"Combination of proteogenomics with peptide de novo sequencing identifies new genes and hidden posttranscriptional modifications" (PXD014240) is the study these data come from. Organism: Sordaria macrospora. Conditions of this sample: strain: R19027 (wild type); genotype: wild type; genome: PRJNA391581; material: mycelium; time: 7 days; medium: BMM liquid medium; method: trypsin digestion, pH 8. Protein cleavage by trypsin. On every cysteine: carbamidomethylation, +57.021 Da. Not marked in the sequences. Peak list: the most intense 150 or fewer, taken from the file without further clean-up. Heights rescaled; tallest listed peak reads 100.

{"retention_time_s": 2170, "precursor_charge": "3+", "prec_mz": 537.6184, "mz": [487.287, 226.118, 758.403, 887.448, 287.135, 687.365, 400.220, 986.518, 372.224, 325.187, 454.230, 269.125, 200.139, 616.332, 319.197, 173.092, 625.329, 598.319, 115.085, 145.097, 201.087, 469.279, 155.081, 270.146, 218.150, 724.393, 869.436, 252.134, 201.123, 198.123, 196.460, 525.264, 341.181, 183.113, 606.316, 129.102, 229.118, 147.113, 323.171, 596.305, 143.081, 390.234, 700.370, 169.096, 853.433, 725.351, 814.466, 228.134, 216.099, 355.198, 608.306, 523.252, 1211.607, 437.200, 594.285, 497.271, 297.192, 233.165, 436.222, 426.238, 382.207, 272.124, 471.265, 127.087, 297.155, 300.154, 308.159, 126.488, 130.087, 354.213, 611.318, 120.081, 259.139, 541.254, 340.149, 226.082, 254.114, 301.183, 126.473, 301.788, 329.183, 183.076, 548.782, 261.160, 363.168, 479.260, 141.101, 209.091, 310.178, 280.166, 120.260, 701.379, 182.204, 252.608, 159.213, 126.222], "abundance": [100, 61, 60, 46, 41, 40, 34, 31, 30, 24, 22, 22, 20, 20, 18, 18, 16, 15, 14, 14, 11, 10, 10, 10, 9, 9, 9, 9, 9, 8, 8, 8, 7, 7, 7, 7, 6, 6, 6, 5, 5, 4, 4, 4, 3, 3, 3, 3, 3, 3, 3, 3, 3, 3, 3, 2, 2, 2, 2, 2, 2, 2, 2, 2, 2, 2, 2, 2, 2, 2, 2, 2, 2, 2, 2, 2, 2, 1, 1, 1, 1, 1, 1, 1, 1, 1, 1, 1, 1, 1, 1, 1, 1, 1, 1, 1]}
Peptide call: ATNIPQVEAAEPATAK
Estimated probability: 99%
Modified residues: none | Elemental formula: C69H115N19O25 | Calculated monoisotopic mass: 1609.8312 Da | Mass error: +1.4 ppm | Backbone bonds with an ion: 14 of 15 | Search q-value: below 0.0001 | Residues whose order the peaks leave open: A1-T2
Identified fragments: 147.113 [y(1)], 218.150 [y(2)], 319.197 [y(3)], 390.234 [y(4)], 487.287 [y(5)], 616.332 [y(6)], 687.365 [y(7)], 758.403 [y(8)], 887.448 [y(9)], 986.518 [y(10)], 606.316 [y(12)^2], 173.092 [b(2)], 287.135 [b(3)], 400.220 [b(4)], 497.271 [b(5)], 625.329 [b(6)], 724.393 [b(7)], 853.433 [b(8)], 129.102 [y(1)-18], 130.087 [y(1)-17], 200.139 [y(2)-18], 201.123 [y(2)-17], 301.183 [y(3)-18], 372.224 [y(4)-18], 469.279 [y(5)-18], 598.319 [y(6)-18], 300.154 [y(6)-17^2], 869.436 [y(9)-18], 548.782 [y(11)-18^2], 155.081 [b(2)-18], 269.125 [b(3)-18], 382.207 [b(4)-18], 479.260 [b(5)-18], 608.306 [b(6)-17], 145.097 [a(2)], 259.139 [a(3)], 115.085 [internal-AA-28], 141.101 [internal-PA-28], 143.081 [internal-AA], 169.096 [internal-PA], 183.076 [internal-EA-18], 198.123 [internal-PQ-28], 201.087 [internal-EA], 216.099 [internal-TN], 226.118 [internal-PQ], 228.134 [internal-NI], 229.118 [internal-VE], 252.134 [internal-PAT-18], 254.114 [internal-EAA-18], 270.146 [internal-PAT], 272.124 [internal-EAA], 325.187 [internal-NIP], 329.183 [internal-TNI], 341.181 [internal-PATA], 454.230 [internal-PQVE], 525.264 [internal-PQVEA], 596.305 [internal-PQVEAA]